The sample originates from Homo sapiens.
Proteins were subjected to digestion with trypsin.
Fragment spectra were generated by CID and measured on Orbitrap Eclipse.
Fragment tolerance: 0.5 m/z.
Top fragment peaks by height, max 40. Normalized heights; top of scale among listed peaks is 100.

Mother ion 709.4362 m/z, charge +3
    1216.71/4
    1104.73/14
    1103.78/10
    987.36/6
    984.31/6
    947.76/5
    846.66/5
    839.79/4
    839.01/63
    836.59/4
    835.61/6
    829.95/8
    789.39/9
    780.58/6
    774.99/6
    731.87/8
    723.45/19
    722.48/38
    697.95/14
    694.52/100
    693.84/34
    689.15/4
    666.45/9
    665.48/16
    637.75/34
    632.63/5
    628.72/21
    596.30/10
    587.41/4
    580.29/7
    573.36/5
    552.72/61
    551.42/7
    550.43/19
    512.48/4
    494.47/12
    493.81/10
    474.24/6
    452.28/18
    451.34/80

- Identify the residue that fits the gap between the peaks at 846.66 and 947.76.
  Observed difference: 101.10. Matching residue: threonine (T). Residue mass: 101.05.

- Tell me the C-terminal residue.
  Lysine (K)

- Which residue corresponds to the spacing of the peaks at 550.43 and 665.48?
  With a residue mass of 115.03, aspartate (D) matches the gap of 115.05.

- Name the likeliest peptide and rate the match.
  - [TMTpro]-TILTLTGVSTLGDVK[TMTpro] (0.99)

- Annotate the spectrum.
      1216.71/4 [?]
    1104.73/14 [y8-H2O]
    1103.78/10 [b8]
    987.36/6 [?]
    984.31/6 [?]
    947.76/5 [b6]
    846.66/5 [b5]
    839.79/4 [?]
    839.01/63 [?]
    836.59/4 [?]
    835.61/6 [y5]
    829.95/8 [?]
    789.39/9 [b13++]
    780.58/6 [?]
    774.99/6 [?]
    731.87/8 [?]
    723.45/19 [y4 iso1]
    722.48/38 [y4]
    697.95/14 [?]
    694.52/100 [?]
    693.84/34 [b11-H2O++]
    689.15/4 [?]
    666.45/9 [y3 iso1]
    665.48/16 [y3]
    637.75/34 [b10-H2O++]
    632.63/5 [?]
    628.72/21 [?]
    596.30/10 [b9++]
    587.41/4 [?]
    580.29/7 [?]
    573.36/5 [?]
    552.72/61 [b8++]
    551.42/7 [y2 iso1]
    550.43/19 [y2]
    512.48/4 [y7++]
    494.47/12 [?]
    493.81/10 [b7-H2O++]
    474.24/6 [?]
    452.28/18 [y1 iso1]
    451.34/80 [y1]